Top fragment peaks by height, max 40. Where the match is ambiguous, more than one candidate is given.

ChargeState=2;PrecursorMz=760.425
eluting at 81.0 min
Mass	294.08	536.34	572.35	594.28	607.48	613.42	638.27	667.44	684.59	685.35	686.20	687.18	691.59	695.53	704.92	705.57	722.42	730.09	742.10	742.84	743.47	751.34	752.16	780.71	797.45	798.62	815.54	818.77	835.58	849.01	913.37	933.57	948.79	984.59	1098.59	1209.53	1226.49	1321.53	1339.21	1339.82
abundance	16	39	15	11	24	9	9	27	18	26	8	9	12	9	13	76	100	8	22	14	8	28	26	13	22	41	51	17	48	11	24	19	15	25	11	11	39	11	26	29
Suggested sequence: SLEELLLDANQLR[Label:13C(6)]
Confidence in the match: very strong
Alternative assignments: -
Formula: C59[13C]6H112N18O23; Monoisotopic mass: 1518.8349 Da; Intensity explained: 56%; Bond coverage: 8 of 12; Residues the ladder does not order: S1-L5
Peak identities: y6 = 722.42, y7 = 835.58, b7 = 798.62, y4 = 536.34, b11 = 1226.49, b12 = 1339.82, precursor-H2O++ = 751.34, b6-H2O = 667.44, b6 = 685.35, b9 = 984.59, y5 = 607.48, b8 = 913.37, y2 = 294.08, y8 = 948.79, b5 = 572.35, b11-NH3 = 1209.53, b10 = 1098.59, b6 isotope = 686.20

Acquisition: The sample under study is from Mus musculus. Conditions of this sample: strain: TtT/GF; material: cultured cells; silac mix: vehicle (light) and TGFβ (heavy); fraction: fraction 2. Digest: trypsin. Which instrument? LTQ Orbitrap. Low-resolution MS/MS; allow 0.5 m/z on fragment masses.